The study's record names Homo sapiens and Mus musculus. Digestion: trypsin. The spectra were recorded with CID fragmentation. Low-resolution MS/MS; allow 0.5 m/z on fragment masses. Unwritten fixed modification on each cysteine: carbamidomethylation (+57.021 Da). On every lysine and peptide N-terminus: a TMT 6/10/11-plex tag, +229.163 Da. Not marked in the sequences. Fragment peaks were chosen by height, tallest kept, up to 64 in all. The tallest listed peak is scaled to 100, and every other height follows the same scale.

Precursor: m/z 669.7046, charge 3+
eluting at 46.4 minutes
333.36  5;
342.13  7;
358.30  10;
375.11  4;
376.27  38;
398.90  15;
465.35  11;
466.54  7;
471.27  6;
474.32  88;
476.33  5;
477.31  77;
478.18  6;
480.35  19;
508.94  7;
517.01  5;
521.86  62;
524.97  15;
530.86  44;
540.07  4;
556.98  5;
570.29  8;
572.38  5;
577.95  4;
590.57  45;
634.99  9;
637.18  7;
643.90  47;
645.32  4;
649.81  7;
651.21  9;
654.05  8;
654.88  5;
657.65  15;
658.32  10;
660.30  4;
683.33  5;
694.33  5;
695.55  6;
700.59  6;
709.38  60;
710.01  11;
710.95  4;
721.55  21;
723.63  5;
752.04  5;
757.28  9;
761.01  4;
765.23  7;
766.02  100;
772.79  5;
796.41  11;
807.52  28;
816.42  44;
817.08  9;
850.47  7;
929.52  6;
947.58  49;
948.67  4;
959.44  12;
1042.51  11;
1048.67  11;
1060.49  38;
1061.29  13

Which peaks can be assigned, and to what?
376.27 is y1 +K; 477.31 is y2 +T; 590.57 is y3 +L; 721.55 is y4 +M; 850.47 is y5 +E; 947.58 is y6 +P; 474.32 is y6++; 1048.67 is y7 +T; 524.97 is y7++; 683.33 is b4; 796.41 is b5 +L; 398.90 is b5++; 959.44 is b6 +Y; 480.35 is b6++; 1060.49 is b7 +T; 530.86 is b7++; 643.90 is b9++ +PE; 709.38 is b10++ +M; 766.02 is b11++ +L; 816.42 is b12++ +T; 358.30 is y1-H2O; 572.38 is y3-H2O; 465.35 is y6-H2O++; 654.05 is y9-H2O++; 1042.51 is b7-H2O; 521.86 is b7-H2O++; 634.99 is b9-H2O++; 807.52 is b12-H2O++; 757.28 is b11-H2O++ or b11-NH3++; 478.18 is y2 13C; 948.67 is y6 13C; 1061.29 is b7 13C

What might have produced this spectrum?
  THNTLYTPEMLTK (almost certain, 99%)